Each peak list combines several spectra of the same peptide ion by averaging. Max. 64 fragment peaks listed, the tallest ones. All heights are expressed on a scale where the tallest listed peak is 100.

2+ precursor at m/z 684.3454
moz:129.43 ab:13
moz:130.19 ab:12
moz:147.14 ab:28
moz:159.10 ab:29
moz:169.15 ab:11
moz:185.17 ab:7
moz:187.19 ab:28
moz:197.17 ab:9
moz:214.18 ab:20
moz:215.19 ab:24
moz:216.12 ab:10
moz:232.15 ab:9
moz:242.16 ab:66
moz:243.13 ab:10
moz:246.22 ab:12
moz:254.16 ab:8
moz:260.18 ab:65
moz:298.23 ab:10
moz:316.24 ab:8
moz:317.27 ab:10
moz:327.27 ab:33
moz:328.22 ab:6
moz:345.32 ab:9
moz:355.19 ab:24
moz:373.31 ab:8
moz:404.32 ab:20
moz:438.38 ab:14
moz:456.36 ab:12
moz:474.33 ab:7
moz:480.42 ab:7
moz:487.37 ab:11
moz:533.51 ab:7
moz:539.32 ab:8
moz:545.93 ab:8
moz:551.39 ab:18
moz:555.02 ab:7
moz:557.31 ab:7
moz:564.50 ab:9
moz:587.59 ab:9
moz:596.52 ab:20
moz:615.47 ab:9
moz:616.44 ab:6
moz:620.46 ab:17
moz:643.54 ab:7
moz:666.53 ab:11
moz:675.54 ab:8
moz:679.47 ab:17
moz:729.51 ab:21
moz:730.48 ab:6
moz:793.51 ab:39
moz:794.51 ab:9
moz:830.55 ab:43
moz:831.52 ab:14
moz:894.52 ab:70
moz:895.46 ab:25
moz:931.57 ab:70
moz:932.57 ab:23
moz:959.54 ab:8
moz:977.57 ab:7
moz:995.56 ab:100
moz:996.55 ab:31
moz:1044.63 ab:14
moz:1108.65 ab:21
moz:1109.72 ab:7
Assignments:
m/z 995.56: y9+
m/z 894.52: y8+
m/z 242.16: b3-H2O+
m/z 260.18: b3+
m/z 793.51: y7+
m/z 996.55: y9+ 13C
m/z 159.10: b2+
m/z 147.14: y1+
m/z 895.46: y8+ 13C
m/z 355.19: b4-H2O+
m/z 1108.65: y10+
m/z 404.32: y4+
m/z 551.39: y5+
m/z 679.47: y6+
m/z 246.22: y2+
m/z 456.36: b5-H2O+
m/z 317.27: y3+
m/z 794.51: y7+ 13C
m/z 232.15: a3+
m/z 345.32: a4+
m/z 373.31: b4+
m/z 675.54: parent-H2O++
m/z 977.57: y9-H2O+
m/z 1109.72: y10+ 13C
m/z 474.33: b5+
m/z 555.02: y10++
m/z 557.31: b6-H2O+
Call: TGTLTTNQM(ox)SAVK
Confidence in the match: 0.99
Modifications: oxidation on M9 | Formula: C55H98N16O22S | Share of listed intensity explained: 55% | Bonds covered: 11 of 12 | Residues whose order the peaks leave open: T1-G2

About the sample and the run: Origin (species): Zea mays. These are HCD spectra. Low-resolution MS/MS; allow 0.5 m/z on fragment masses.